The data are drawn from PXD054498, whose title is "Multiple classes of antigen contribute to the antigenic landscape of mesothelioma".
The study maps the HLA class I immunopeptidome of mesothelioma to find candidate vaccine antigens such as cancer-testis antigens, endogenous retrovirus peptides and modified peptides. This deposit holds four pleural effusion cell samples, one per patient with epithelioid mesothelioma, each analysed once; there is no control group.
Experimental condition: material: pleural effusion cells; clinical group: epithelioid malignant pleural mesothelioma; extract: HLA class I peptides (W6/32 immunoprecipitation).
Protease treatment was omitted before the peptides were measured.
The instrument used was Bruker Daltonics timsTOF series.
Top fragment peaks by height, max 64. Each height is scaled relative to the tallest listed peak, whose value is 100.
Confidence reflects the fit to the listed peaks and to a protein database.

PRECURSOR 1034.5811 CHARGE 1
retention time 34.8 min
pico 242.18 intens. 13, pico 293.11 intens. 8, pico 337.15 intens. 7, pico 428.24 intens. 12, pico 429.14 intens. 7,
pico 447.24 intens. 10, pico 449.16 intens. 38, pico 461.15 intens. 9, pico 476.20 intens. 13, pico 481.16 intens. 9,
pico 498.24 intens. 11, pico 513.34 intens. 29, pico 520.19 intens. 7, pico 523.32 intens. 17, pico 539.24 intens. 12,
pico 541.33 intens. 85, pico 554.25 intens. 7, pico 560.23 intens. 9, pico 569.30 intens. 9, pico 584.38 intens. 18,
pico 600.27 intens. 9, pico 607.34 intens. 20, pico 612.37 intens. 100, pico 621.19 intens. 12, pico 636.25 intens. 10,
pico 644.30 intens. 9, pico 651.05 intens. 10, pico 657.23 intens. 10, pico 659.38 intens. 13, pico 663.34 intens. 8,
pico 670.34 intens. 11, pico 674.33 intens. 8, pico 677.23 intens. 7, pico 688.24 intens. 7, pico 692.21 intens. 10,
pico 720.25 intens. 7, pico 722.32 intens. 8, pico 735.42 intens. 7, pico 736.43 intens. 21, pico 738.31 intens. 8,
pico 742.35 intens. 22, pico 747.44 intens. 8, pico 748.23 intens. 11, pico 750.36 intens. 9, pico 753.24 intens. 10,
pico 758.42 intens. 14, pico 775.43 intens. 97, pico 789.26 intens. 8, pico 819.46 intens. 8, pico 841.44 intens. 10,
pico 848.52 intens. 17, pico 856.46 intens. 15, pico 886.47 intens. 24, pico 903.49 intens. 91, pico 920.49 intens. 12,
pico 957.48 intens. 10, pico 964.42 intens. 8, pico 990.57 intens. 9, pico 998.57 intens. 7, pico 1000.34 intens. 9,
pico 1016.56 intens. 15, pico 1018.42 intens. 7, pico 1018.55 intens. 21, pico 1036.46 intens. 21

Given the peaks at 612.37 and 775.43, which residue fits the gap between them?
Peak-to-peak difference 163.06; matches tyrosine (Y), residue mass 163.06.

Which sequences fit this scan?
#1 GELKIAYQL (0.99)

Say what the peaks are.
int. LK = 242.18 | b4 = 428.24 | a5 = 513.34 | b5-H2O = 523.32 | b5 = 541.33 | a6 = 584.38 | y5 = 607.34 | b6 = 612.37 | y6 = 735.42 | a7 = 747.44 | b7 = 775.43 | y7 = 848.52 | b8-NH3 = 886.47 | b8 = 903.49 | precursor-H2O = 1016.56

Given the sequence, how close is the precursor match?
The theoretical m/z is 1034.5881, which gives an error of -6.7 ppm.